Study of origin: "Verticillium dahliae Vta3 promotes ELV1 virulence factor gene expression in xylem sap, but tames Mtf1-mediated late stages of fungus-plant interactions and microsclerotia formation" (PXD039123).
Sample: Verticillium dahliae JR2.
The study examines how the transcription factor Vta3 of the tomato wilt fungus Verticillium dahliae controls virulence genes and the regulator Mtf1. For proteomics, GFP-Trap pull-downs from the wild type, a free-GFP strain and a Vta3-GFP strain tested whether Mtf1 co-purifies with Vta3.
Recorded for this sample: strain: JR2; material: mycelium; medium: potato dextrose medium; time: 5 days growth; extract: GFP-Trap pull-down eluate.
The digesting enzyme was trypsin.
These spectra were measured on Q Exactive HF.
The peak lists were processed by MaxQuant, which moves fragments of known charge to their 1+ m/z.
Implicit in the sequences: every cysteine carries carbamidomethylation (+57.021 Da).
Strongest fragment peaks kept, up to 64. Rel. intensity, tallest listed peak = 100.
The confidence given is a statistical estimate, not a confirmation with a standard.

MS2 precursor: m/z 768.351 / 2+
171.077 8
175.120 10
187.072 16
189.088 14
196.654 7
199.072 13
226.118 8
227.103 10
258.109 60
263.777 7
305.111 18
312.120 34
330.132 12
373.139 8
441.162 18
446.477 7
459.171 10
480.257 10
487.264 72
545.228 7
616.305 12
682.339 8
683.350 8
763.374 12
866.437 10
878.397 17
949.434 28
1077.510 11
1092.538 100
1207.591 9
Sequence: ADAADPEVTADFSAR, probability 90%
Mods: none | Molecular formula: C64H98N18O26 | Intensity explained: 38% | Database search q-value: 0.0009 | Protein: Helix-turn-helix domain-containing protein (BJF96_g1178, A0AA44WSZ0) | Taxon: Verticillium dahliae | Neutral mass: 1534.687 Da | Order not fixed by the main ion series: A1-D2, A4-D5, P6-E7, V8-D11, F12-A14
Annotated peaks: 175.120 is y1 | 187.072 is b2 | 258.109 is b3 | 373.139 is DAAD internal | 480.257 is y4 | 866.437 is y8 | 1092.538 is y10